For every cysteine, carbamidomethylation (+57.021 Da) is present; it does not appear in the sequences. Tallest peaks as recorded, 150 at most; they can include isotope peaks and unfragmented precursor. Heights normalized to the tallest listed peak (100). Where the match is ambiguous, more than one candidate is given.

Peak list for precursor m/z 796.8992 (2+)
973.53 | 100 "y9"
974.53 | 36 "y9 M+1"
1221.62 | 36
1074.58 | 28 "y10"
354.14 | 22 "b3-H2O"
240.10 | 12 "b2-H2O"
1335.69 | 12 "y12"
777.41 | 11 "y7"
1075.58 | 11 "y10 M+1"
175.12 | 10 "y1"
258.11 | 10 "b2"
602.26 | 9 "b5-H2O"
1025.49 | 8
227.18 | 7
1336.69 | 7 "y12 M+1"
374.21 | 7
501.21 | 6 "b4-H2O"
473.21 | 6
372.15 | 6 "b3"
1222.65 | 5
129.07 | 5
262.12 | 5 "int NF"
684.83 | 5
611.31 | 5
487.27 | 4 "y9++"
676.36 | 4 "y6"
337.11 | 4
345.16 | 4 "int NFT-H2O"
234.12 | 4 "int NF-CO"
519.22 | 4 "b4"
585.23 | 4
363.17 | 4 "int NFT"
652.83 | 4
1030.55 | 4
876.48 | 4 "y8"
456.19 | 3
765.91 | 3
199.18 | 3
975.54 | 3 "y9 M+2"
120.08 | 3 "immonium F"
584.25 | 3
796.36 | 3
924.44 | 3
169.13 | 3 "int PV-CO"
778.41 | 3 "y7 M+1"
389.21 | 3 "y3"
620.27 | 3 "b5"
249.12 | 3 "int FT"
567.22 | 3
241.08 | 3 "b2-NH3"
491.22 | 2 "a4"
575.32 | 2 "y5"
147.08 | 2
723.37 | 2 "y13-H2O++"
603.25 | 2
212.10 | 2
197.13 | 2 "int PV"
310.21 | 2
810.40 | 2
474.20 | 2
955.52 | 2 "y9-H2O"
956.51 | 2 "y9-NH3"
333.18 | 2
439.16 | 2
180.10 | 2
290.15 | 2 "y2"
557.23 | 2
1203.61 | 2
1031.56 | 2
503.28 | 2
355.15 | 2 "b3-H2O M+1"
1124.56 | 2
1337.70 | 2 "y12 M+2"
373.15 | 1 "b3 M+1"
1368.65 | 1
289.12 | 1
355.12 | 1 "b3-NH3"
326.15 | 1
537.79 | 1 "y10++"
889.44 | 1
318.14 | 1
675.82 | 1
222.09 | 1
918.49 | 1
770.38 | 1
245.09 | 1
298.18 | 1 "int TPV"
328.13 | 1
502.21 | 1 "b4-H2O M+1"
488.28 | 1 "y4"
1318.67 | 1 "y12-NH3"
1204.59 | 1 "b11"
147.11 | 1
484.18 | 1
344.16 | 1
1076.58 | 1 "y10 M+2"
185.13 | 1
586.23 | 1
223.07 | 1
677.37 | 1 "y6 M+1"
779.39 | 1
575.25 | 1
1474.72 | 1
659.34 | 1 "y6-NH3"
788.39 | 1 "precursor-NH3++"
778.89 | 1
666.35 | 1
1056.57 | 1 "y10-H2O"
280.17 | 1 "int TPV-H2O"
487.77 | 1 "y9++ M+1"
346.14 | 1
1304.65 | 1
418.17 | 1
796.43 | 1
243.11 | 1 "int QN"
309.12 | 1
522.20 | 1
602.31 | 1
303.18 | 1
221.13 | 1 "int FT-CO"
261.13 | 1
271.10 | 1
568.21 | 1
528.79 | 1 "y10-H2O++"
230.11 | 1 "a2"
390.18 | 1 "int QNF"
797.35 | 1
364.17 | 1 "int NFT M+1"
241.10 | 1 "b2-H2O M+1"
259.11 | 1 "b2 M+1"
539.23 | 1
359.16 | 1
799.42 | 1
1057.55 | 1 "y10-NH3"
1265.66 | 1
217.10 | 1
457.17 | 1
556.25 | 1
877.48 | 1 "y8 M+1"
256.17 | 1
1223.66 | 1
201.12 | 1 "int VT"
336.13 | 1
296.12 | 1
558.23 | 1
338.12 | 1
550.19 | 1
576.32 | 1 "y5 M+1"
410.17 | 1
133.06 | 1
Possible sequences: {"EQNFTPVTTSVVDR": "99%"}
Modified residues: none
Theoretical neutral mass: 1591.7842 Da
Explained intensity: 66%
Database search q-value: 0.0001
Protein: Light-independent protochlorophyllide reductase subunit B (chlB, Q55607)

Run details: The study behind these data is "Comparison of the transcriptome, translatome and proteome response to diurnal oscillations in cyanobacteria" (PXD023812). In terms of species, the sample is from Synechocystis sp. PCC 6803 substr. GT-I. Bead-beating lysis in 8 M urea/TEAB, DTT/CAA reduction-alkylation, Lys-C then trypsin digestion, C18 Sep-Pak cleanup; nanoLC on 50 cm C18 column, 90 min gradient, Q Exactive HF data-dependent Top 8 acquisition. Recorded for this sample: strain: PCC 6803 substrain GT-I; material: cells; medium: BG-11; setting: turbidostat photobioreactor, artificial day-night light regime, 7% CO2. Peptides were produced with trypsin as the protease. Instrument: Q Exactive HF (fragmentation by HCD).